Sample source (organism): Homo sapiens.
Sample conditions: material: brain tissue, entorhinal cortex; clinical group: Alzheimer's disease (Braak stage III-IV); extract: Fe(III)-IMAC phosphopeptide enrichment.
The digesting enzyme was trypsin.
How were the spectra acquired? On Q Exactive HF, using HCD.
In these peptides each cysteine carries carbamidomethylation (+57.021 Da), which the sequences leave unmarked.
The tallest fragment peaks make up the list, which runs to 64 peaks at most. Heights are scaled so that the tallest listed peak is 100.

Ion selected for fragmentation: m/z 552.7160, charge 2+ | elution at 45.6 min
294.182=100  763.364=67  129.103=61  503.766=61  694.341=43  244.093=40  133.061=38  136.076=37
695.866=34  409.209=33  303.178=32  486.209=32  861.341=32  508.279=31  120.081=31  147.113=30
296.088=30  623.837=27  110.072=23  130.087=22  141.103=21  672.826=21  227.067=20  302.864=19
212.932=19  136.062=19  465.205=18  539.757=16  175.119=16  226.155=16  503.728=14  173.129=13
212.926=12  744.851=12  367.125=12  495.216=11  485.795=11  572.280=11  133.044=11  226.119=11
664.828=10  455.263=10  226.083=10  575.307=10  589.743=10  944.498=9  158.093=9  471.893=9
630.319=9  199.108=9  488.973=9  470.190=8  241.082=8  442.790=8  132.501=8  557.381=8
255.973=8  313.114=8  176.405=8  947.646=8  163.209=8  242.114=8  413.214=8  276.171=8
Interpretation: DQS[Phospho]GEVDFK (near certain, 99%)
PTMs: phosphorylation on S3
Elemental formula: C43H66N11O21P
Precursor error: +0.2 ppm
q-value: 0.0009
Measured neutral mass: 1103.417 Da
Order not fixed by the main ion series: D1-Q2, G4-E5
Interpreted peaks: 120.081 imm(F); 129.103 y(1)-H2O; 130.087 y(1)-NH3; 147.113 y(1); 226.083 b(2)-H2O; 227.067 b(2)-NH3; 244.093 b(2); 276.171 y(2)-H2O; 294.182 y(2); 313.114 b(3)-H3PO4; 409.209 y(3); 503.728 prec-H3PO4++; 508.279 y(4); 694.341 y(6); 763.364 y(7)-H3PO4; 861.341 y(7)